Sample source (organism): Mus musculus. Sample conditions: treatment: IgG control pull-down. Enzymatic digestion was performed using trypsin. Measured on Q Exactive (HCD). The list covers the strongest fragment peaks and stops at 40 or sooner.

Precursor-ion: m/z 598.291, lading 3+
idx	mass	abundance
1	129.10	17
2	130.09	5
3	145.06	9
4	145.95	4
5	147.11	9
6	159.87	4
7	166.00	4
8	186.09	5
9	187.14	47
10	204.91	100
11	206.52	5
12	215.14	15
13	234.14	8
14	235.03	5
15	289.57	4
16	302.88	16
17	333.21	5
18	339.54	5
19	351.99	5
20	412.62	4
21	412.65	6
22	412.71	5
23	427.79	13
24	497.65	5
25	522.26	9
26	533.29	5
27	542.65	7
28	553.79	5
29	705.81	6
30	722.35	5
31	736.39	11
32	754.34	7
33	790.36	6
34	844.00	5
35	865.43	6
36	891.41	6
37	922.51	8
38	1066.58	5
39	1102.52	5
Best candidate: TIAPC(cam)QKAM(ox)QDAEVSK (high)
Formula: C73H125N21O27S2; Protein match: Stress-70 protein, mitochondrial (Hspa9, P38647); Residues: 362-377; Stretches of unproven order: T1-I2, C5-D11, A12-E13
Peak annotations: 129.10 -> y1-18, 130.09 -> y1-17, 147.11 -> y1, 187.14 -> a2, 215.14 -> b2, 234.14 -> y2, 333.21 -> y3, 533.29 -> y5, 705.81 -> y12^2, 722.35 -> y13-64^2, 754.34 -> y13^2